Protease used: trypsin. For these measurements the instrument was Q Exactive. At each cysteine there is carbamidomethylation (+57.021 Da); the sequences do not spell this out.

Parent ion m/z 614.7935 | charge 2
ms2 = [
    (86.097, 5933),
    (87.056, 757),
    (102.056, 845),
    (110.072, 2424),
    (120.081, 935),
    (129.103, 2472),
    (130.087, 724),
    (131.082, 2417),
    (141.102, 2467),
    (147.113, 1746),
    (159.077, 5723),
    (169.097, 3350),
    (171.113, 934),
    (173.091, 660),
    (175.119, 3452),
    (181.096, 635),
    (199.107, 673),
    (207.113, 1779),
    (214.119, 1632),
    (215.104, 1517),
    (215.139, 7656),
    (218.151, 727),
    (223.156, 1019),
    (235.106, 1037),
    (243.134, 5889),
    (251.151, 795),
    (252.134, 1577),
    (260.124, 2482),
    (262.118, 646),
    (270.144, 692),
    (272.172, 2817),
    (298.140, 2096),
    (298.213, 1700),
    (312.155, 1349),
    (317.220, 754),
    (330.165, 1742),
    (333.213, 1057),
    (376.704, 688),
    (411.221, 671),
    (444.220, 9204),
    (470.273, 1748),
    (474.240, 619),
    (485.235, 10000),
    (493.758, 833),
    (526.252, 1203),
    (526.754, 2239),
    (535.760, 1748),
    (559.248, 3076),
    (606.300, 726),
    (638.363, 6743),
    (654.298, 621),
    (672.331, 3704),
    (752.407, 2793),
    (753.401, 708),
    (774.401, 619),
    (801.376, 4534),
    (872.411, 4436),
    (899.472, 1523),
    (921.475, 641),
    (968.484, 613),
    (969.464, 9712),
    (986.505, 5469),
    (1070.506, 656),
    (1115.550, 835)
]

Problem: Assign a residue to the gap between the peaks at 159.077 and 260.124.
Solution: Delta = 101.047; match: threonine (T) (residue mass 101.048).

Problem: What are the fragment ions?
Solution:
175.119 → y1 +R
444.220 → y4 +GPD
559.248 → y5 +D
672.331 → y6 +L
801.376 → y7 +E
872.411 → y8 +A
969.464 → y9 +P
485.235 → y9 2+
1070.506 → y10 +T
535.760 → y10 2+
159.077 → b2 +SA
260.124 → b3 +T
526.754 → y10-H2O 2+
131.082 → a2
141.102 → internal PA-CO
169.097 → internal PA
171.113 → internal TP-CO
173.091 → internal AT
181.096 → internal TP-H2O
199.107 → internal TP
252.134 → internal ATP-H2O
270.144 → internal ATP
298.140 → internal PAE
411.221 → internal PAEL
526.252 → internal PAELD
86.097 → immonium L/I
102.056 → immonium E

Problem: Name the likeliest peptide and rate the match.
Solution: SATPAELDGPDR (99%)
Probable second peptide in the scan: LESFNPAHSVK, 2+, precursor 614.82. Ions: y1 147.113, b2 243.134, b3 330.165, y3 333.213, y4 470.273, y6 638.363, y7 752.407, y8 899.472, y9 986.505, y10 1115.550